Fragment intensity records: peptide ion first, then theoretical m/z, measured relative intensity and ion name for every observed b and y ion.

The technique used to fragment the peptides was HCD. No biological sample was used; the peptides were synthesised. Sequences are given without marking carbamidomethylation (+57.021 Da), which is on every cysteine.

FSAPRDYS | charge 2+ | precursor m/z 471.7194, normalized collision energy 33
106.0499 50 y1
235.1077 140 b2
269.1132 10 y2
319.1506 70 y5(2+)
354.6692 20 y6(2+)
540.2413 50 y4
637.2940 789 y5
674.3256 50 b6
708.3311 759 y6
795.3632 999 y7
837.3890 20 b7

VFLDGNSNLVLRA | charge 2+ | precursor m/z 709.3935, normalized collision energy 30
246.1561 200 y2
247.1441 999 b2
359.2401 260 y3
360.2282 80 b3
458.3085 240 y4
472.2696 10 y9(2+)
475.2551 60 b4
529.7831 10 y10(2+)
532.2766 10 b5
571.3926 110 y5
586.3251 110 y11(2+)
659.8593 50 y12(2+)
664.8697 100 b12(2+)
685.4355 150 y6
772.4676 300 y7
886.5105 150 y8
943.5320 569 y9
960.4785 20 b9
1058.5588 899 y10
1059.5470 370 b10
1171.6429 769 y11
1172.6310 340 b11
1318.7114 50 y12

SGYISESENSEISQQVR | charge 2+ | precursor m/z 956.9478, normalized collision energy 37
145.0608 40 b2
175.1190 340 y1
274.1874 120 y2
308.1241 999 b3
402.2459 180 y3
421.2082 60 b4
508.2402 40 b5
530.3045 140 y4
617.3365 679 y5
637.2828 20 b6
730.4206 400 y6
859.4632 220 y7
946.4952 350 y8
1060.5382 450 y9
1189.5808 260 y10
1276.6128 669 y11
1405.6554 250 y12
1492.6874 679 y13
1605.7715 60 y14

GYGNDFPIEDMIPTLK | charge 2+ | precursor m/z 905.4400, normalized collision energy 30
147.1128 70 y1
221.0921 110 b2
260.1969 60 y2
278.1135 20 b3
361.2445 30 y3
458.2973 999 y4
507.1834 140 b5
571.3813 70 y5
578.8177 110 y10(2+)
652.3519 80 y11(2+)
654.2518 70 b6
702.4219 70 y6
817.4488 100 y7
946.4914 140 y8
1059.5754 70 y9
1156.6282 969 y10
1303.6967 130 y11
1418.7236 20 y12

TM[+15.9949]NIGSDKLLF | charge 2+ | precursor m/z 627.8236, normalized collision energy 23
166.0863 320 y1
249.0903 370 b2
279.1703 310 y2
363.1333 250 b3
392.2544 10 y3
432.2000 40 b8(2+)
476.2173 440 b4
488.7420 430 b9(2+)
520.3494 40 y4
533.2388 30 b5
545.2841 999 b10(2+)
577.2997 40 y10(2+)
620.2708 20 b6
635.3763 50 y5
722.4083 60 y6
735.2978 40 b7
779.4298 739 y7
863.3928 100 b8
892.5139 120 y8
976.4768 549 b9
1006.5568 450 y9
1089.5609 290 b10

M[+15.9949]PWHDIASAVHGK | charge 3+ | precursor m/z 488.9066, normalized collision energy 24
147.1128 50 y1
204.1343 120 y2
220.6344 20 y4(2+)
245.0954 40 b2
256.1530 40 y5(2+)
284.6205 40 b4(2+)
299.6690 260 y6(2+)
335.1876 180 y7(2+)
341.1932 190 y3
342.1339 380 b5(2+)
391.7296 90 y8(2+)
398.6760 470 b6(2+)
431.1747 20 b3
434.1945 400 b7(2+)
440.2616 230 y4
449.2431 40 y9(2+)
477.7105 90 b8(2+)
511.2987 270 y5
513.2291 20 b9(2+)
517.7725 220 y10(2+)
568.2336 40 b4
598.3307 999 y6
610.8122 200 y11(2+)
631.2928 50 b11(2+)
659.3386 430 y12(2+)
669.3679 889 y7
683.2606 370 b5
782.4519 80 y8
796.3447 160 b6
867.3818 80 b7
897.4789 50 y9
1025.4509 20 b9
1034.5377 20 y10
1124.5193 20 b10

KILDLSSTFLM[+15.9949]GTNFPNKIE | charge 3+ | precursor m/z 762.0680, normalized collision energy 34
148.0604 917 y1
242.1863 123 b2
261.1445 411 y2
300.6712 110 y5(2+)
335.7103 27 b6(2+)
355.2704 137 b3
374.2054 27 y6(2+)
389.2395 260 y3
429.7502 27 b8(2+)
470.2973 178 b4
503.2824 123 y4
559.8264 55 b10(2+)
600.3351 999 y5
633.3441 27 b11(2+)
640.3212 27 y11(2+)
670.4134 123 b6
712.3787 27 b13(2+)
747.4036 233 y6
757.4454 68 b7
764.3792 55 y13(2+)
842.9344 110 b15(2+)
858.4931 356 b8
861.4465 123 y7
962.4942 41 y8
1005.5615 479 b9
1019.5156 260 y9
1118.6456 219 b10
1166.5510 68 y10
1265.6810 55 b11

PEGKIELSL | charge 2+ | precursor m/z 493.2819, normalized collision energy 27
132.1019 609 y1
219.1339 999 y2
227.1026 549 b2
284.1241 60 b3
327.6765 40 b6(2+)
332.2180 70 y3
384.2185 410 b7(2+)
412.2191 220 b4
427.7346 509 b8(2+)
525.3031 140 b5
574.3447 40 y5
654.3457 400 b6
759.4611 929 y7
767.4298 749 b7
854.4618 440 b8
888.5037 809 y8

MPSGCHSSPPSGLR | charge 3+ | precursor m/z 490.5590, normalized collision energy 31
175.1190 50 y1
229.1005 10 b2
265.1583 40 y5(2+)
313.6847 340 y6(2+)
316.1326 10 b3
335.6254 40 b6(2+)
345.2245 10 y3
379.1414 30 b7(2+)
432.2565 50 y4
469.2462 70 y9(2+)
529.3093 310 y5
549.2615 30 y10(2+)
577.7722 90 y11(2+)
621.2882 390 y12(2+)
626.3621 509 y6
669.8146 999 y13(2+)
713.3940 240 y7
800.4261 250 y8
844.3076 30 b8
937.4850 70 y9

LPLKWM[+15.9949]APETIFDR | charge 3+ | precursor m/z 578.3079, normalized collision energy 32
175.1190 360 y1
211.1441 270 b2
219.1108 10 y3(2+)
275.6528 20 y4(2+)
290.1459 60 y2
324.2282 20 b3
428.7411 20 b7(2+)
437.2143 450 y3
439.2243 539 y7(2+)
474.7429 20 y8(2+)
550.2984 360 y4
592.3126 10 b10(2+)
641.3002 70 y10(2+)
651.3461 759 y5
705.3477 420 y11(2+)
761.8898 370 y12(2+)
780.3887 410 y6
785.4379 50 b6
810.4161 649 y13(2+)
856.4750 170 b7
877.4414 999 y7
948.4785 260 y8
1095.5139 120 y9
1281.5933 190 y10

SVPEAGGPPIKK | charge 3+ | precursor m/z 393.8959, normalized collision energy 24
147.1128 50 y1
187.1077 130 b2
275.2078 20 y2
384.2423 30 y8(2+)
448.7636 30 y9(2+)
485.3446 40 y4
497.2900 999 y10(2+)
582.3973 20 y5
696.4403 40 y7
767.4774 160 y8
896.5200 50 y9

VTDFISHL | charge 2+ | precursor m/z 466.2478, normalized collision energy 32
132.1019 80 y1
201.1234 400 b2
269.1608 939 y2
316.1503 90 b3
356.1928 999 y3
463.2187 40 b4
469.2769 290 y4
616.3453 410 y5
731.3723 609 y6
832.4199 589 y7

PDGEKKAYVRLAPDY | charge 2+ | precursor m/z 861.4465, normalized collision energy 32
182.0812 20 y1
213.0870 639 b2
270.1085 390 b3
297.1081 100 y2
394.1609 759 y3
399.1510 859 b4
465.1980 110 y4
527.2460 340 b5
572.8091 70 b10(2+)
598.3271 50 y10(2+)
629.3511 90 b11(2+)
655.3409 240 b6
662.3746 170 y11(2+)
664.8697 430 b12(2+)
713.3961 50 b13(2+)
726.3781 170 b7
734.3832 200 y6
755.4066 470 y13(2+)
770.9095 380 b14(2+)
812.9201 130 y14(2+)
833.4516 250 y7
889.4414 80 b8
988.5098 60 b9
996.5149 460 y8
1067.5520 999 y9
1144.6110 30 b10
1195.6470 709 y10
1257.6949 30 b11
1323.7419 210 y11
1328.7321 200 b12
1452.7845 20 y12
1509.8060 20 y13
1624.8330 20 y14